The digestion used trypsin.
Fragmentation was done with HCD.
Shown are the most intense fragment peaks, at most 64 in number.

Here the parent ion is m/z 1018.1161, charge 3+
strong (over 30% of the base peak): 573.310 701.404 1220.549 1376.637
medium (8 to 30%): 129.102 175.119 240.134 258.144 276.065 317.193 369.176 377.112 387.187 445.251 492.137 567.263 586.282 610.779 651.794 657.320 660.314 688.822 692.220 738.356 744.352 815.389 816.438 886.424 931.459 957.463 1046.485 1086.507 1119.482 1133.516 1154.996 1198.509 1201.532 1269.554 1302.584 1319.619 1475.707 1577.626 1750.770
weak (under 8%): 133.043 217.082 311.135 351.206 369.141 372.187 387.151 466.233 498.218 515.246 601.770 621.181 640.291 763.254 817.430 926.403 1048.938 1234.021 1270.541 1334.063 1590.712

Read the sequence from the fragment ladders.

With a charge of 3+, the precursor at m/z 1018.1161 amounts to 3051.326 Da as a neutral molecule.

The y ions, taken from the C-terminus, build up from water plus a proton (19.018):
y1 175.119: +156.101 = R
y3 317.193: +142.074 = perhaps A + A
y4 445.251: +128.058 = Q
y ion 573.310: +128.059 = a gap consistent with Q, or A + G
y ion 701.404: +128.094 = K
y ion 816.438: +115.034 = D
y ion 931.459: +115.021 = D
y ion 1046.485: +115.026 = D
y ion 1133.516: +87.031 = S
y ion 1220.549: +87.033 = S
y ion 1319.619: +99.070 = V
y ion 1376.637: +57.018 = G
y ion 1475.707: +99.070 = V
y ion 1750.770: +275.063 = a gap consistent with C(+57.02) + D
Remaining mass between the last y ion and MH+: 1301.56 = an unassigned stretch

The b series goes from the N-terminus, and its starting value is a proton (1.007):
b2 258.144: +257.137 = a gap consistent with E + K, or R + T
b3 387.187: +129.043 = E
b4 515.246: +128.059 = Q
b5 586.282: +71.036 = A
b6 657.320: +71.038 = A
b7 744.352: +87.032 = S
b8 815.389: +71.037 = A
b9 886.424: +71.035 = A
b10 957.463: +71.039 = A
b11 1086.507: +129.044 = E
b12 1201.532: +115.025 = D
b13 1302.584: +101.052 = T
b15 1577.626: +275.042 = a gap consistent with C(+57.02) + D

Sequence with mass gaps: [257.137]EQAASAAAEDT[275.042]VGVSSDDDK[128.059]Q[142.074]R.

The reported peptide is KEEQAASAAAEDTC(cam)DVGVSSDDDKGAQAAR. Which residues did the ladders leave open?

KE accounts for the 257.137 gap (calc. 257.138).
C(cam)D accounts for the 275.042 gap (calc. 275.058).
GA accounts for the 128.059 gap (calc. 128.059).
AA accounts for the 142.074 gap (calc. 142.074).
The peptide's calculated mass is 3051.332 Da.

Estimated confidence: 99%
Peak labels: 175.119 y1 | 317.193 y3 | 445.251 y4 | 573.310 y6 | 701.404 y7 | 351.206 y7^2 | 816.438 y8 | 931.459 y9 | 466.233 y9^2 | 1046.485 y10 | 1133.516 y11 | 567.263 y11^2 | 1220.549 y12 | 610.779 y12^2 | 1319.619 y13 | 660.314 y13^2 | 1376.637 y14 | 688.822 y14^2 | 1475.707 y15 | 738.356 y15^2 | 1750.770 y17 | 926.403 y18^2 | 1119.482 y22^2 | 1154.996 y23^2 | 1198.509 y24^2 | 1269.554 y26^2 | 258.144 b2 | 387.187 b3 | 515.246 b4 | 586.282 b5 | 657.320 b6 | 744.352 b7 | 815.389 b8 | 886.424 b9 | 957.463 b10 | 1086.507 b11 | 1201.532 b12 | 1302.584 b13 | 651.794 b13^2 | 1577.626 b15 | 601.770 y12-H2O^2 | 240.134 b2-H2O | 369.176 b3-H2O | 498.218 b4-NH3 | 640.291 b6-NH3 | 217.082 internal DT | 276.065 internal C(cam)D | 369.141 internal EEQ-H2O | 372.187 internal DKGA | 377.112 internal DTC(cam) | 387.151 internal EEQ | 492.137 internal DTC(cam)D | 133.043 Imm-C(cam)